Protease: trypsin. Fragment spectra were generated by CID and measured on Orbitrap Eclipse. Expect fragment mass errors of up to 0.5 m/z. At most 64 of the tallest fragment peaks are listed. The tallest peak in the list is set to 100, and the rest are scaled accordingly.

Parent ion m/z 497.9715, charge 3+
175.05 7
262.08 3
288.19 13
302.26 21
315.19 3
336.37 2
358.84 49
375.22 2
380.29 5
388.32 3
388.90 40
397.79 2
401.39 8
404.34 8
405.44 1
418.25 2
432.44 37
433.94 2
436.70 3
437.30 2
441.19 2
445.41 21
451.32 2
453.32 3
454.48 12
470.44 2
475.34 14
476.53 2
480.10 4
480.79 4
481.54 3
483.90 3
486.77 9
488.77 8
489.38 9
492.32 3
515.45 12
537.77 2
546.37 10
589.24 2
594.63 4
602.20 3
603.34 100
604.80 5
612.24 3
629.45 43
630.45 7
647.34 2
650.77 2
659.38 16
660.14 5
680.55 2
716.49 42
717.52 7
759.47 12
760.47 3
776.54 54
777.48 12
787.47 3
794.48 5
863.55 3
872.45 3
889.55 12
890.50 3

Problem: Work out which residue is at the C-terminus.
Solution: Arginine (R).

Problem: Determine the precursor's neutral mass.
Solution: With 1.00728 as the proton mass, (m/z − 1.00728) × 3 = 1490.893 Da.

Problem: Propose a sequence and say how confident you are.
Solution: [TMTpro]-VAQIFNNILR
Confidence: near certain
Could also be: none found

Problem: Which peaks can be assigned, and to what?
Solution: y2 (288.19); b3++ (302.26); y5++ (315.19); b4++ (358.84); y6++ (388.90); y3 (401.39); b1 (404.34); b1 iso1 (405.44); b5++ (432.44); y7++ (445.41); b2 (475.34); b2 iso1 (476.53); b6++ (489.38); y4 (515.45); b7++ (546.37); b3 or b8++ (603.34); y5 (629.45); y5 iso1 (630.45); b9++ (659.38); b4 (716.49); b4 iso1 (717.52); y6-NH3 (759.47); y6-NH3 iso1 (760.47); y6 (776.54); y6 iso1 (777.48); b5 (863.55); y7 (889.55); y7 iso1 (890.50)